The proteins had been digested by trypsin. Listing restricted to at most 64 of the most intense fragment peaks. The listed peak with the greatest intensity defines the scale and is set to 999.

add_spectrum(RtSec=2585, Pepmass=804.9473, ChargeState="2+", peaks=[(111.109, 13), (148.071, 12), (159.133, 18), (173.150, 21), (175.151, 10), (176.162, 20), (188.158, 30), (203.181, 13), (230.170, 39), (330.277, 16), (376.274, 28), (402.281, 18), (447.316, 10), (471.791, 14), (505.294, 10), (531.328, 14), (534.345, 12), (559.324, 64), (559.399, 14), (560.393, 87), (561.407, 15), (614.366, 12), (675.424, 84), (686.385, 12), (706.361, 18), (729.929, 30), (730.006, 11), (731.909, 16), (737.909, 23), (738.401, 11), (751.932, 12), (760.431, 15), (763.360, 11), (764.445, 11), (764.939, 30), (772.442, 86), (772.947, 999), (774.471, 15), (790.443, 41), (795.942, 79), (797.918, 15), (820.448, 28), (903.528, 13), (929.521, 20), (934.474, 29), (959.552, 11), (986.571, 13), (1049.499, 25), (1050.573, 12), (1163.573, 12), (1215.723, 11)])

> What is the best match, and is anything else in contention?
[TMT6plex]-SLEM[Oxidation]LDDLAK[TMT6plex] - 99%

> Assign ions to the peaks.
376.27 y(1)
447.32 y(2)
560.39 y(3)
675.42 y(4)
790.44 y(5)
903.53 y(6)
1050.57 y(7)
559.32 b(3)
706.36 b(4)
934.47 b(6)
1049.50 b(7)
772.44 y(5)-H2O
986.57 y(7)-CH4SO
531.33 a(3)
772.95 parent-CH4SO++
795.94 parent-H2O++
230.17 cleaved tag

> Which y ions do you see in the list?
y1, y2, y3, y4, y5, y6 and y7.

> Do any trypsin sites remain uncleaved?
None were missed.

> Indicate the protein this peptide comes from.
HATPase_c domain-containing protein (HaLaN_15454, A0A699ZGQ5, Haematococcus lacustris), residues 459 to 468 (other genes whose proteins hold it: 1).